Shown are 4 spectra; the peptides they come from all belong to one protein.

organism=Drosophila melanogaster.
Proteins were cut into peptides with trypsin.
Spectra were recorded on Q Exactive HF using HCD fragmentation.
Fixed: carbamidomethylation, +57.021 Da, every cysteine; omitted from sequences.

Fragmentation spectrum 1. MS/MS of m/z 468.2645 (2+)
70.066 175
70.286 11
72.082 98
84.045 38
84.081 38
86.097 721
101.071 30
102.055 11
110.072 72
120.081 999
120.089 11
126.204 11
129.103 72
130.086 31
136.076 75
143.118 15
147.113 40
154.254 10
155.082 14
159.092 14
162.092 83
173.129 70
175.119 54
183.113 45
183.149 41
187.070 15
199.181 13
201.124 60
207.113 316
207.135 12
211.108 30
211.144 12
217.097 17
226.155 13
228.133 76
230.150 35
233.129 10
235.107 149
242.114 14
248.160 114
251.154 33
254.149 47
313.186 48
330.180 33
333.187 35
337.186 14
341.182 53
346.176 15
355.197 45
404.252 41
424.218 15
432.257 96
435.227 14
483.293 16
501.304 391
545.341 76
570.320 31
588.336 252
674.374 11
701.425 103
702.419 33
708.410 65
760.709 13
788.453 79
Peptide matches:
#1 FSISPGVTK 99%
Fragment assignments:
* 70.07 = P immonium
* 72.08 = V immonium
* 84.08 = K-NH3 immonium
* 86.10 = L/I immonium
* 120.08 = F immonium
* 129.10 = y1-H2O
* 130.09 = y1-NH3
* 147.11 = y1
* 155.08 = internal-PG
* 173.13 = internal-SI-CO
* 183.11 = internal-SI-H2O
* 201.12 = internal-SI
* 207.11 = a2
* 217.10 = b2-H2O
* 230.15 = y2-H2O
* 235.11 = b2
* 242.11 = internal-SPG
* 248.16 = y2
* 251.15 = y5²⁺
* 254.15 = internal-PGV
* 330.18 = b3-H2O
* 341.18 = internal-SPGV
* 355.20 = internal-ISPG
* 404.25 = y4
* 435.23 = b4
* 483.29 = y5-H2O
* 501.30 = y5
* 570.32 = y6-H2O
* 588.34 = y6
* 701.43 = y7
* 788.45 = y8

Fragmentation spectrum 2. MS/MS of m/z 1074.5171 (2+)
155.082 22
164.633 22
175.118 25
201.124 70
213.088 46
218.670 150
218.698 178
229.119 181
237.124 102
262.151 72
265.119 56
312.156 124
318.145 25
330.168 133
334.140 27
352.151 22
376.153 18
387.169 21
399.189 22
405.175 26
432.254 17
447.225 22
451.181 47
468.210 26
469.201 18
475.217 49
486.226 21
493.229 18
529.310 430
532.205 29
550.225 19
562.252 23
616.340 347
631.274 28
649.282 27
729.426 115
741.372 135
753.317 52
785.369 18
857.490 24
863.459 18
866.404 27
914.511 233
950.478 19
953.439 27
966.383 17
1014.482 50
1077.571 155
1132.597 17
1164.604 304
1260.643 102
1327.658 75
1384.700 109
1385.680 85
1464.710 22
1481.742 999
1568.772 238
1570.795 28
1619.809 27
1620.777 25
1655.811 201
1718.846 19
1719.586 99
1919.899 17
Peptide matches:
#1 VETYSSPGYSYGQISPGISR 99%
Fragment assignments:
* 155.08 = internal-PG
* 175.12 = y1
* 201.12 = a2
* 229.12 = b2
* 237.12 = internal-TY-CO
* 262.15 = y2
* 265.12 = internal-TY
* 312.16 = b3-H2O
* 318.15 = internal-PGY
* 330.17 = b3
* 334.14 = internal-TYS-H2O
* 352.15 = internal-TYS
* 405.18 = internal-SPGY
* 432.25 = y4
* 475.22 = b4-H2O
* 493.23 = b4
* 529.31 = y5
* 562.25 = b5-H2O
* 616.34 = y6
* 649.28 = b6-H2O
* 729.43 = y7
* 741.37 = y14²⁺
* 857.49 = y8
* 914.51 = y9
* 1077.57 = y10
* 1164.60 = y11
* 1327.66 = y12
* 1384.70 = y13
* 1464.71 = y14-NH3
* 1481.74 = y14
* 1568.77 = y15
* 1655.81 = y16
* 1919.90 = y18

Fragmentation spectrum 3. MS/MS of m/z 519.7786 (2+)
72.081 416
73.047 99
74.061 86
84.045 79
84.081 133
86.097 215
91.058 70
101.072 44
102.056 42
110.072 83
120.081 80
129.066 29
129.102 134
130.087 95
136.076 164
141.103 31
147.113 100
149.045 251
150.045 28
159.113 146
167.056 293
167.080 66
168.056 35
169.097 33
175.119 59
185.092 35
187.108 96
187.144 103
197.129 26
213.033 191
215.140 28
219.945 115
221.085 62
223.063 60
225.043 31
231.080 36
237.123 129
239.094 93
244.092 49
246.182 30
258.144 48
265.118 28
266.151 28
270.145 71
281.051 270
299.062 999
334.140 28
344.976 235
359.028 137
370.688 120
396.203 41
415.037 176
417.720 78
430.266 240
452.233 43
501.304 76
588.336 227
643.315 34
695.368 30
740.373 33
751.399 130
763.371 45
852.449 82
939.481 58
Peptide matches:
#1 VSTYSAPSVK 99%
Fragment assignments:
* 72.08 = V immonium
* 74.06 = T immonium
* 84.08 = K-NH3 immonium
* 129.10 = y1-H2O
* 130.09 = y1-NH3
* 136.08 = Y immonium
* 147.11 = y1
* 159.11 = a2
* 169.10 = b2-H2O
* 187.11 = b2
* 246.18 = y2
* 270.15 = b3-H2O
* 417.72 = y8-H2O²⁺
* 430.27 = y4
* 501.30 = y5
* 588.34 = y6
* 751.40 = y7
* 852.45 = y8
* 939.48 = y9

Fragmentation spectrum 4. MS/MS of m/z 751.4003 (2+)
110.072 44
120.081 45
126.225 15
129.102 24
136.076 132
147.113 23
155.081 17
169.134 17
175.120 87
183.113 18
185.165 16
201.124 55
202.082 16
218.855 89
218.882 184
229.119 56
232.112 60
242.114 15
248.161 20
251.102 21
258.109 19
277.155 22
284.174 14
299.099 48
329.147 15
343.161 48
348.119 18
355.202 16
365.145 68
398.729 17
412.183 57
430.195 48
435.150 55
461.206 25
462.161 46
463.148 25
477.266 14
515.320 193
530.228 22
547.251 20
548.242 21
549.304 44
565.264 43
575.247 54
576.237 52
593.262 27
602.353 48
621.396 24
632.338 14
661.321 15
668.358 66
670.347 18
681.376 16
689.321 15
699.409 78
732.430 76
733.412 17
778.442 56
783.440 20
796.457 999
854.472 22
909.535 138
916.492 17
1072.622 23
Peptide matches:
#1 LDNSYLPPSPGITK 99%
Fragment assignments:
* 129.10 = y1-H2O
* 136.08 = Y immonium
* 147.11 = y1
* 155.08 = internal-PG
* 201.12 = a2
* 202.08 = internal-NS
* 229.12 = b2
* 242.11 = internal-SPG
* 248.16 = y2
* 251.10 = internal-SY
* 277.16 = internal-YL
* 343.16 = b3
* 365.15 = internal-NSY
* 398.73 = y8²⁺
* 412.18 = b4-H2O
* 430.20 = b4
* 515.32 = y5
* 549.30 = internal-PPSPGI
* 565.26 = a5
* 575.25 = b5-H2O
* 576.24 = b5-NH3
* 593.26 = b5
* 602.35 = y6
* 689.32 = b6-NH3
* 699.41 = y7
* 778.44 = y8-H2O
* 796.46 = y8
* 909.54 = y9
* 1072.62 = y10

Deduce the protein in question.
Cuticular protein 76Bd, isoform C (Cpr76Bd, M9PFX4).

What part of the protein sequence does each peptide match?
FSISPGVTK (48-56), LDNSYLPPSPGITK (156-169), VETYSSPGYSYGQISPGISR (232-251), VSTYSAPSVK (269-278).

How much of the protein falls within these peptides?
53 of 1231 amino acid residues (4%).